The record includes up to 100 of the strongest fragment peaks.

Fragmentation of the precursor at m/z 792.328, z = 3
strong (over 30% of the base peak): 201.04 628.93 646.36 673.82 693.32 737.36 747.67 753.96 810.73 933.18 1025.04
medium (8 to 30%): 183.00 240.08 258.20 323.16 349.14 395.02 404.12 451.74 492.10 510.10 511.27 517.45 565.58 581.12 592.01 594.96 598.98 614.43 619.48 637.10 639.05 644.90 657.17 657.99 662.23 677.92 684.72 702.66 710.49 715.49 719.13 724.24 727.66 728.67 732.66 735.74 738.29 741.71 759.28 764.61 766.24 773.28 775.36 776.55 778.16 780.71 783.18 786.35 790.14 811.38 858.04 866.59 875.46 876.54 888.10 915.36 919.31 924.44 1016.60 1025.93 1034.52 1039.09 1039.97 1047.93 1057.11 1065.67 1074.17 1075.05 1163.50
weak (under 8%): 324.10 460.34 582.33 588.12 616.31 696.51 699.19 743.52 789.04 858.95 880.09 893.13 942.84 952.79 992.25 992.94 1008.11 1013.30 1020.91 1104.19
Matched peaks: 404.12 = y3+ +KEK, 919.31 = y7+, 460.34 = y7++, 1034.52 = y8+ +D, 1163.50 = y9+ +E, 646.36 = y10++ +K, 775.36 = y12++ +EE, 810.73 = y13++ +A, 875.46 = y14++ +E, 933.18 = y15++ +D, 1074.17 = y17++ +S[Phospho]D, 728.67 = b12++, 1025.04 = y17-H3PO4++, 657.17 = b6-H3PO4+, 201.04 = a2+, 662.23 = y5+ or b11-H2O++
Top candidate: EVS[Phospho]DDEAEEKEDKEEEKEK, probability 0.99
Calculated monoisotopic mass: 2373.9585 Da | Matched intensity: 20% | Bond coverage: 10 of 18 | From protein: Heat shock protein HSP 90-alpha (HSP90AA1, P07900) | Residues: 229-247 | Taxon: Homo sapiens

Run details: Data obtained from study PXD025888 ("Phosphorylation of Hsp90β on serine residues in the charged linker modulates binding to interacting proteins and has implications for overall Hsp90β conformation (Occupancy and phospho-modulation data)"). In terms of species, the sample is from Homo sapiens. Measured on Orbitrap Fusion. Expect fragment mass errors of up to 0.5 m/z.